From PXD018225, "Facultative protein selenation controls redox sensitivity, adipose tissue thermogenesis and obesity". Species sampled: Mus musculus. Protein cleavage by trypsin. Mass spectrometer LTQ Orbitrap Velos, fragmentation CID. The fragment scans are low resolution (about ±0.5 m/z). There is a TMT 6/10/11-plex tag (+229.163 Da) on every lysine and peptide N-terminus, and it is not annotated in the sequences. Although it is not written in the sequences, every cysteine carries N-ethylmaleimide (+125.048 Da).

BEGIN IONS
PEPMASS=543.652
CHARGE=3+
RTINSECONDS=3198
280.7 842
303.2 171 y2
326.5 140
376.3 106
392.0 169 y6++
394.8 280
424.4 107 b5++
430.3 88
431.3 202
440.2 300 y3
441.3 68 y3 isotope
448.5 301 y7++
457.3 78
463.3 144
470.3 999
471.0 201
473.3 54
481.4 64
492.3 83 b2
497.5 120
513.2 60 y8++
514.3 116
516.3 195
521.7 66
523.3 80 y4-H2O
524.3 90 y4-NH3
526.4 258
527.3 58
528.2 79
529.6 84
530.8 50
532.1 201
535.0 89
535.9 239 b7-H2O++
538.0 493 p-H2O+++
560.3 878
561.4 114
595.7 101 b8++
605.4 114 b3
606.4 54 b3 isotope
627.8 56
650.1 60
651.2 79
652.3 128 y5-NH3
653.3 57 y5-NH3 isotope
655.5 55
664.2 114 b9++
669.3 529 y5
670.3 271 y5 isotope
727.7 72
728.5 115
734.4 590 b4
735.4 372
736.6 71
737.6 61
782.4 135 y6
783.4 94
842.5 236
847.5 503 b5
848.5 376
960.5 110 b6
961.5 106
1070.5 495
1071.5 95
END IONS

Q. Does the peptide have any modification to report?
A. Negative.

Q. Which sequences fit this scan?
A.
1. YVLELLQTHQR - 0.99

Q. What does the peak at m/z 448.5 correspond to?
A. That peak, m/z 448.5, is y7++: the last 7 residues (LLQTHQR), charge 2+.

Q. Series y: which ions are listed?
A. y2, y3, y5, y6, y7 and y8.

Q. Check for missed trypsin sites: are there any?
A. Zero missed sites.

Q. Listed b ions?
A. b2, b3, b4, b5, b6, b8 and b9.